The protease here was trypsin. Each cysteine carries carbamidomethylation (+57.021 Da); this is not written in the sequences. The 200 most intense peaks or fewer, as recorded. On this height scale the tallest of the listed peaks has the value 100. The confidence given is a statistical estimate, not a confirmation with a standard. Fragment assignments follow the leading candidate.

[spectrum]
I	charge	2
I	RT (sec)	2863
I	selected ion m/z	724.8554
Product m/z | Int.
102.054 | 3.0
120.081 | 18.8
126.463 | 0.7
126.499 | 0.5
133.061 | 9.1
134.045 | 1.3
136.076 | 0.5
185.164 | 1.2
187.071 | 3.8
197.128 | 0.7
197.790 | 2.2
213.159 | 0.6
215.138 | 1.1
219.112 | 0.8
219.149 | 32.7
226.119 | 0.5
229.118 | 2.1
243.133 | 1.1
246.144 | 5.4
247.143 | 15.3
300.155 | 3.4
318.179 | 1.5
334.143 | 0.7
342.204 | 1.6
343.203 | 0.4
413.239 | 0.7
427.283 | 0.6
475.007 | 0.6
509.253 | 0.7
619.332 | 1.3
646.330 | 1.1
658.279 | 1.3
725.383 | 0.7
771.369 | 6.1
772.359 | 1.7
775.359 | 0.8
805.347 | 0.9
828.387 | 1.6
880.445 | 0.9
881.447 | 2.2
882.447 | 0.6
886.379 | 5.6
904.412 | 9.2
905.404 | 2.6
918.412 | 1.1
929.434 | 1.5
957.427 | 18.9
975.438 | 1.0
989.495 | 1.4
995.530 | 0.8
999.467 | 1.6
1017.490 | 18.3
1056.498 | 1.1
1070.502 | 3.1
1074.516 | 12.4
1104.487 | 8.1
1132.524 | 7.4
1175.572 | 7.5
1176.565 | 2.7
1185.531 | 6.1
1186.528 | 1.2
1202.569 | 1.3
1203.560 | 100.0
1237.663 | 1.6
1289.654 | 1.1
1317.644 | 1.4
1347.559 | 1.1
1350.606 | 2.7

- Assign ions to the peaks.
  133.061 is y1 +N | 246.144 is y2 +I | 1202.569 is y11 | 247.143 is b2 +VF | 318.179 is b3 +A | 646.330 is b6 +DGR | 775.359 is b7 +E | 904.412 is b8 +E | 1017.490 is b9 +L | 509.253 is b9++ | 1074.516 is b10 +G | 1203.560 is b11 +E | 229.118 is y2-NH3 | 999.467 is y9-NH3 | 1056.498 is b10-H2O | 219.149 is a2 | 989.495 is a9 | 1175.572 is a11 | 187.071 is int. AD | 215.138 is int. EL-CO | 219.112 is int. FA | 243.133 is int. EL | 300.155 is int. ELG | 413.239 is int. LGEI | 102.054 is imm(E) | 120.081 is imm(F) | 1176.565 is a11 iso1

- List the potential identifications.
  * VFADGREELGEIN [99%]

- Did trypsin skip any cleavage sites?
  1 skipped, after R6.

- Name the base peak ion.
  At m/z 1203.560 the ion is b11, which denotes the first 11 residues (VFADGREELGE), charge 1+.

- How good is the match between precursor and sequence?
  The m/z should be 724.8544 in theory, so the error is +1.3 ppm.

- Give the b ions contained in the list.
  b2, b3, b6, b7, b8, b9, b10 and b11.